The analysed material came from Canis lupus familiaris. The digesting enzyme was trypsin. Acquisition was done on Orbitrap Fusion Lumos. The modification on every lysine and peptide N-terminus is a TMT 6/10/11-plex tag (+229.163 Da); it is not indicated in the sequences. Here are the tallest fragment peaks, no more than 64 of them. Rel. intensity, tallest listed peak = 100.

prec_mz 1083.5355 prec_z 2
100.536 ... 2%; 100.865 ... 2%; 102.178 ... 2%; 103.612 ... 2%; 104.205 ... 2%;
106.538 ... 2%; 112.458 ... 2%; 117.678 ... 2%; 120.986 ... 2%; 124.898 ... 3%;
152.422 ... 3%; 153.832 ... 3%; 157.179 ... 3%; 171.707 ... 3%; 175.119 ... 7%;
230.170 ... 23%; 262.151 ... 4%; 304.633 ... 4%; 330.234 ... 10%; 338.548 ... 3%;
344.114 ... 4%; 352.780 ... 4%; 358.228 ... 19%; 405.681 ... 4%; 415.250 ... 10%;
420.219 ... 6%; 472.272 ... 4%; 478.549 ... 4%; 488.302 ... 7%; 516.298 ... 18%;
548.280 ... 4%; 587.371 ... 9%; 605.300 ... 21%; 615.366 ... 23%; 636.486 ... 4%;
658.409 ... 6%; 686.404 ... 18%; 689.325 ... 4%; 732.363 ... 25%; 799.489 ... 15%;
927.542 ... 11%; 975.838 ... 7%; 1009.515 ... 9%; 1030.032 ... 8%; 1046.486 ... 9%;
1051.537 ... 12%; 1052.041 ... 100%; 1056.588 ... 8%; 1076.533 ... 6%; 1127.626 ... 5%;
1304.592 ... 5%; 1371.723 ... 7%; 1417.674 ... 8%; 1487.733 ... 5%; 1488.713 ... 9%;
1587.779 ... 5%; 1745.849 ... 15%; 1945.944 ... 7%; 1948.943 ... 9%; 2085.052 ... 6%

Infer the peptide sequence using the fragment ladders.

Precursor m/z = 1083.5355, charge = 2+, neutral mass = 2165.056 Da.

Start at 19.018 (water plus a proton) and follow the y series from the C-terminus:
y1 175.119: +156.101 = R
y2 262.151: +87.032 = S
y4 420.219: +158.068 = tentatively A + S, or G + T, order unknown
y5 548.280: +128.061 = Q
The gap from the last y ion to the whole peptide (MH+) is 1617.78, which corresponds to a gap (residues unknown)

The b series goes from the N-terminus, and its starting value is a proton (1.007):
b1 358.228: +357.221 = Q with the terminal +229.16
b2 415.250: +57.022 = G
b3 516.298: +101.048 = T
b4 615.366: +99.068 = V
b5 686.404: +71.038 = A
b6 799.489: +113.085 = L/I
b7 927.542: +128.053 = Q
b8 1056.588: +129.046 = E
b9 1127.626: +71.038 = A

b 1127.626 plus y 548.280 differs from the neutral mass plus two protons by 491.16 = a gap (residues unknown)

Result: QGTVALQEA[gap 491.16]Q[gap 158.068]SR, incomplete where a mass is shown. Read L as L or I.

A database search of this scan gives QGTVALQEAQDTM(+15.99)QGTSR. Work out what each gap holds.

The gap of 491.16 is QDTM(+15.99), calculated 491.169.
The gap of 158.068 is GT, calculated 158.069.
Calculated mass 2165.059 Da; observed 2165.056 Da.

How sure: 99%
Peak annotations: [(175.119, "y1"), (230.170, "intact tag"), (262.151, "y2"), (330.234, "a1"), (358.228, "b1"), (415.250, "b2"), (420.219, "y4"), (488.302, "a3"), (516.298, "b3"), (548.280, "y5"), (587.371, "a4"), (615.366, "b4"), (658.409, "a5"), (686.404, "b5"), (732.363, "y7-CH4SO"), (799.489, "b6"), (927.542, "b7"), (1046.486, "y10-CH4SO"), (1051.537, "p-CH4SO^2+"), (1056.588, "b8"), (1127.626, "b9")]